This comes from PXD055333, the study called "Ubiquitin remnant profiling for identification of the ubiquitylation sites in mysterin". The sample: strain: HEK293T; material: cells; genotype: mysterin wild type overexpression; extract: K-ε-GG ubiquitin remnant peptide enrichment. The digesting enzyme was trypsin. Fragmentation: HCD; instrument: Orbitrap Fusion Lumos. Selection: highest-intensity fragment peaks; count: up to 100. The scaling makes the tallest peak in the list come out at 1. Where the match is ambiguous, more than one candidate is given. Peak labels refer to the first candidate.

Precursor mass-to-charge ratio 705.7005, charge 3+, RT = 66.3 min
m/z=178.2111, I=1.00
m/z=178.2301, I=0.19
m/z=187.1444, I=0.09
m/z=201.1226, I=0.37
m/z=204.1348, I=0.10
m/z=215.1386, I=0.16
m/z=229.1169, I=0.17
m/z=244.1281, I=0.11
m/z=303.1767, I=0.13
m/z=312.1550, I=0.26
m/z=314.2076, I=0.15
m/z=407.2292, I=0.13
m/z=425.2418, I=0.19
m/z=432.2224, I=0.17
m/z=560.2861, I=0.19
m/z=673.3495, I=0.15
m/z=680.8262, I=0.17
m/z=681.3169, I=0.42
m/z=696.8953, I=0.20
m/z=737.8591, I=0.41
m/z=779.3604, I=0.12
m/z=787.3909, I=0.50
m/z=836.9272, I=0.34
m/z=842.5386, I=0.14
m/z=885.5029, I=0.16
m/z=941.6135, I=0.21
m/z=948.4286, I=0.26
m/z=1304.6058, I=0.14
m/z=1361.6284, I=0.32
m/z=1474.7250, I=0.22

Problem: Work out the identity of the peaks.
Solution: 187.1444: int(TI-CO); 201.1226: a2+; 215.1386: int(TI); 229.1169: b2+; 303.1767: y2+; 312.1550: b3-H2O+; 314.2076: int(VTI); 425.2418: b4-H2O+; 432.2224: y3+; 560.2861: y4+; 681.3169: y10++; 737.8591: y11++; 787.3909: y12++; 836.9272: y13++; 948.4286: y7+; 1304.6058: y9+; 1361.6284: y10+; 1474.7250: y11+

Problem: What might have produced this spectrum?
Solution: EVTIVVLGNK[GG]C[Carbamidomethyl]DLQEQR
Estimated confidence: firm

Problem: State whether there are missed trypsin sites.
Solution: It has none.